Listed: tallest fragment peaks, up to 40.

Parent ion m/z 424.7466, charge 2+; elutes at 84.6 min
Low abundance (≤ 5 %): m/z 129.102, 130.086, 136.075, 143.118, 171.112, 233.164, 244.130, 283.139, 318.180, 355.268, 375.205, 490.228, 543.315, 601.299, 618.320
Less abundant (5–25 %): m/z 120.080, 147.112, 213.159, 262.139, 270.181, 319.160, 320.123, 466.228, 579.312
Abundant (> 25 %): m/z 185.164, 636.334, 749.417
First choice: VLGLFGDK
ID confidence: firm, 99%
Modifications: none
Elemental formula: C40H65N9O11
Calculated monoisotopic mass: 847.4804 Da
Explained intensity: 97%
Bonds covered: 7 of 7
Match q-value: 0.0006
Residues the ladder does not order: none
Peak identities:
147.11	y1
262.14	y2
319.16	y3
466.23	y4
579.31	y5
636.33	y6
749.42	y7
213.16	b2
270.18	b3
129.10	y1-18
130.09	y1-17
244.13	y2-18
618.32	y6-18
185.16	a2
143.12	int LG-28
171.11	int LG
318.18	int GLF
320.12	int FGD
120.08	immonium F

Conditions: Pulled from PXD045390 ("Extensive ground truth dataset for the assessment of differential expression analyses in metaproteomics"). Protease: trypsin. Spectra were recorded on Orbitrap Exploris 480 using HCD fragmentation.